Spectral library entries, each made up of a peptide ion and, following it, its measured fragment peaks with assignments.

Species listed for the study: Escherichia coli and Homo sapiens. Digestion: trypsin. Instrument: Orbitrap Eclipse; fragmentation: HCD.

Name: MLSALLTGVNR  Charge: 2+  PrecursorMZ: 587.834
84.081 = 104
86.096 = 384 "immonium L/I"
102.055 = 172
104.053 = 345 "immonium M"
120.081 = 217
129.102 = 388
136.076 = 426
140.107 = 137
147.113 = 81
155.081 = 94
159.076 = 82
159.092 = 118
172.115 = 109
173.092 = 168
175.119 = 213 "y1"
183.076 = 91
187.071 = 163
199.180 = 199
201.087 = 129
217.137 = 586 "a2"
226.118 = 74
226.155 = 104
227.175 = 80
233.095 = 83
233.165 = 103
244.165 = 424
245.132 = 215 "b2"
249.160 = 1000
261.090 = 145
272.161 = 104 "internal LSA"
277.155 = 991
302.098 = 170
314.117 = 172
314.153 = 76 "b3-H2O"
332.164 = 72 "b3"
372.260 = 87
385.190 = 97 "b4-H2O"
390.239 = 324
413.130 = 94
443.298 = 96
445.252 = 178 "y4"
470.308 = 175
514.262 = 78
546.299 = 374 "y5"
557.340 = 261
629.376 = 136
659.383 = 436 "y6"
671.383 = 985
703.381 = 104
728.384 = 105
736.399 = 243
736.899 = 293
744.404 = 120
772.466 = 258 "y7"
784.466 = 822
792.941 = 76
793.440 = 126
843.503 = 175 "y8"
897.550 = 853
914.436 = 173
930.534 = 723 "y9"
958.533 = 147
1043.615 = 82 "y10"
1060.611 = 78
ID confidence: 99%